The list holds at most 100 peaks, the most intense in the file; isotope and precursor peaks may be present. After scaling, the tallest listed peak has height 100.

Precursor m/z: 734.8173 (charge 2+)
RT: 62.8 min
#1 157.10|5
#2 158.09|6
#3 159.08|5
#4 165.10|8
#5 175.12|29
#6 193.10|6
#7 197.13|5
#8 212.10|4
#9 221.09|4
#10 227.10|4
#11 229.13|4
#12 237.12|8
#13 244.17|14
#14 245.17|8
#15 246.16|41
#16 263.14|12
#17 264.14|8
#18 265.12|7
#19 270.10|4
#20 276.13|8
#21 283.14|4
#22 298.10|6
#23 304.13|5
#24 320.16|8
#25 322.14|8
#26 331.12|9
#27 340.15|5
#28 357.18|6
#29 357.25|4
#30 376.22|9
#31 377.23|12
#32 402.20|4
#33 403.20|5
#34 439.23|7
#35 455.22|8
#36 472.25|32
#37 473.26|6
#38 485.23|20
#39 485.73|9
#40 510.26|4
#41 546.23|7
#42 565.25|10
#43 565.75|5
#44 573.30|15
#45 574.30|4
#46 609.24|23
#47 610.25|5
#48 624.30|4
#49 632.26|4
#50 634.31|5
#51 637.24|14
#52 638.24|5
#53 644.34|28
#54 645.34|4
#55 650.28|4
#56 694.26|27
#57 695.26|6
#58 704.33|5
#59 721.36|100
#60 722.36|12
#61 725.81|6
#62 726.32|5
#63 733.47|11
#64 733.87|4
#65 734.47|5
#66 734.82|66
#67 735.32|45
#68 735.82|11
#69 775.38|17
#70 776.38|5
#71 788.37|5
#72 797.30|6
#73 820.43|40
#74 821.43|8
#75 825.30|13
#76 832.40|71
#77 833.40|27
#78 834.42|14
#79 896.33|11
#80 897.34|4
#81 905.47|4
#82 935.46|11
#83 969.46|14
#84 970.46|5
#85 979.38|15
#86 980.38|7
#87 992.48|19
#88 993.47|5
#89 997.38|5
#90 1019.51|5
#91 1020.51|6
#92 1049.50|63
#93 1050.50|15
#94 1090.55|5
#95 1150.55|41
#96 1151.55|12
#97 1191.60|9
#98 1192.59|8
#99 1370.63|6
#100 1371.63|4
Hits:
1. [Gln->pyro-Glu]-QLDC[Carbamidomethyl]HGMATPEAR 99%
Modifications: cyclisation to pyroglutamate on the N-terminus and carbamidomethylation on C4
Elemental formula: C59H93N19O21S2
Theoretical neutral mass: 1467.6235 Da
Backbone bonds with an ion: 9 of 12
Source protein: Glucose-6-phosphate 1-dehydrogenase (zwf-2, Q5LP19)
Location: 131-143
Observed mass: 1467.620 Da
Residues whose order the peaks leave open: Q1-D3, P10-E11
Peak labels: 832.40 -> y8; 734.82 -> precursor^2; 735.32 -> precursor^2 iso1; 246.16 -> y2; 472.25 -> y4; 175.12 -> y1; 644.34 -> y6; 833.40 -> y8 iso1; 694.26 -> b6; 609.24 -> a5; 485.23 -> y9^2; 775.38 -> y7; 573.30 -> y5; 979.38 -> b9-H2O; 637.24 -> b5; 969.46 -> y9; 825.30 -> b7; 896.33 -> b8; 735.82 -> precursor^2 iso2; 565.25 -> y10^2; 485.73 -> y9^2 iso1; 455.22 -> y4-NH3; 322.14 -> b3-H2O; 980.38 -> b9-H2O iso1; 298.10 -> int C[Carbamidomethyl]H; 473.26 -> y4 iso1; 797.30 -> a7; 158.09 -> y1-NH3; 725.81 -> precursor-H2O^2; 695.26 -> b6 iso1; 610.25 -> a5 iso1; 970.46 -> y9 iso1; 340.15 -> b3; 197.13 -> a2; 638.24 -> b5 iso1; 776.38 -> y7 iso1; 565.75 -> y10^2 iso1; 997.38 -> b9; 645.34 -> y6 iso1; 574.30 -> y5 iso1; 227.10 -> int PE; 270.10 -> int C[Carbamidomethyl]H-CO; 229.13 -> y2-NH3
Probable second peptide in the scan: VGYTGGDVPNATYR, charge 2, m/z 735.35; its peaks: 157.10 -> b2; 320.16 -> b3; 439.23 -> y3; 510.26 -> y4; 650.28 -> b7; 721.36 -> y6; 820.43 -> y7; 935.46 -> y8; 992.48 -> y9; 1049.50 -> y10; 1150.55 -> y11; 1370.63 -> y13

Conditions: The study's record names Alteromonas macleodii and Ruegeria pomeroyi DSS-3. The sample: strain: DSS-3; material: cells; medium: acetate. The peptides come from proteins digested with trypsin. For these measurements the instrument was Orbitrap Fusion.